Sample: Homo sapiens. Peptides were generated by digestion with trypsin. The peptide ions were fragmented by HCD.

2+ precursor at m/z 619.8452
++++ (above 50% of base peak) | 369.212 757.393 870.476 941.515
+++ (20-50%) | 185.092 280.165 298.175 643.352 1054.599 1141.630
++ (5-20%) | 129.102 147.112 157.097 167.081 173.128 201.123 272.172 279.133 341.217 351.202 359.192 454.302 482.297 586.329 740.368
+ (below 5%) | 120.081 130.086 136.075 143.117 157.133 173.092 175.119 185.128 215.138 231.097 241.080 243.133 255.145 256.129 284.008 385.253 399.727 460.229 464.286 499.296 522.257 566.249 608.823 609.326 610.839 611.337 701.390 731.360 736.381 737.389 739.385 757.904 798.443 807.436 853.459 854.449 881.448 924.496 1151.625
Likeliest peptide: PSLAINGSNLPR 99%
Precursor mass error: -1.6 ppm; Backbone bonds with an ion: 11 of 11; Order not fixed by the main ion series: none
Peaks accounted for:
157.097,a2
157.133,internal-LA-CO
167.081,b2-H2O
173.128,internal-SL-CO
175.119,y1
185.092,b2
185.128,internal-LA
201.123,internal-SL
255.145,y2-NH3
272.172,y2
280.165,b3-H2O
298.175,b3
341.217,a4
351.202,b4-H2O
369.212,b4
385.253,y3
454.302,a5
464.286,b5-H2O
482.297,b5
499.296,y4
586.329,y5
610.839,prec-H2O++
611.337,prec-NH3++
643.352,y6
739.385,y7-H2O
740.368,y7-NH3
757.393,y7
853.459,y8-NH3
870.476,y8
924.496,y9-NH3
941.515,y9
1054.599,y10
1141.630,y11